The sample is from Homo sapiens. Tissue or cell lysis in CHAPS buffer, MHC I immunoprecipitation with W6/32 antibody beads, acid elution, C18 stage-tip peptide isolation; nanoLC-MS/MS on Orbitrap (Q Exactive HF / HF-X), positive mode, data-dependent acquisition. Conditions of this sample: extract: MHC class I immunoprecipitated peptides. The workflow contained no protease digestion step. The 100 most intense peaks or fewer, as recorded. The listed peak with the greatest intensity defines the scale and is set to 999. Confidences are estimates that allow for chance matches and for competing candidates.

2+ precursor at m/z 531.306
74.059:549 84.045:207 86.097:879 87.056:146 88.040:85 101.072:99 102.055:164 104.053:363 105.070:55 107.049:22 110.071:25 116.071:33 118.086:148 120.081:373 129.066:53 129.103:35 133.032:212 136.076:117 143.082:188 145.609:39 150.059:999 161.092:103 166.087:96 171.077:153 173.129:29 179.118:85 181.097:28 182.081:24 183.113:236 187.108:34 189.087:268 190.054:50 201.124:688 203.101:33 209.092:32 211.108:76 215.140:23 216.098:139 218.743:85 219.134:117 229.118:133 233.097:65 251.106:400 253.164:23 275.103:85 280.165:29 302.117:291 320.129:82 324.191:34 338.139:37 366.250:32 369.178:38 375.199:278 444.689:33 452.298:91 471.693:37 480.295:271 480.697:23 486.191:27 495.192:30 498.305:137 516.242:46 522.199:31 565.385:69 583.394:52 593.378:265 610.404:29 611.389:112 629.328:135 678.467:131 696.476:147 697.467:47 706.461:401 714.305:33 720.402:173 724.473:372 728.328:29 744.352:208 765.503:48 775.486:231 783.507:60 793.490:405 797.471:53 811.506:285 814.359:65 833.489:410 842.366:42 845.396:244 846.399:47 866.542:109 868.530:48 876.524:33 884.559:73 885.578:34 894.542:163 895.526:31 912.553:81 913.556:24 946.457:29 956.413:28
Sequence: EVIRILSTM [secure]
Formula: C46H84N12O14S | Monoisotopic mass: 1060.5951 Da | Organism: Homo sapiens
Interpreted peaks: 74.059 Imm-T; 84.045 Imm-E-H2O; 86.097 Imm-L/I; 102.055 a1; 104.053 Imm-M; 150.059 y1; 161.092 int(ST-CO); 171.077 int(ST-H2O); 189.087 int(ST); 201.124 a2; 211.108 b2-H2O; 229.118 b2; 233.097 y2-H2O; 251.106 y2; 320.129 y3-H2O; 324.191 b3-H2O; 338.139 y3; 480.295 b4-H2O; 498.305 b4; 583.394 a5; 593.378 b5-H2O; 611.389 b5; 696.476 a6; 706.461 b6-H2O; 720.402 y6; 724.473 b6; 783.507 a7; 793.490 b7-H2O; 811.506 b7; 833.489 y7; 884.559 a8; 894.542 b8-H2O; 895.526 b8-NH3; 912.553 b8; 913.556 b8 isotope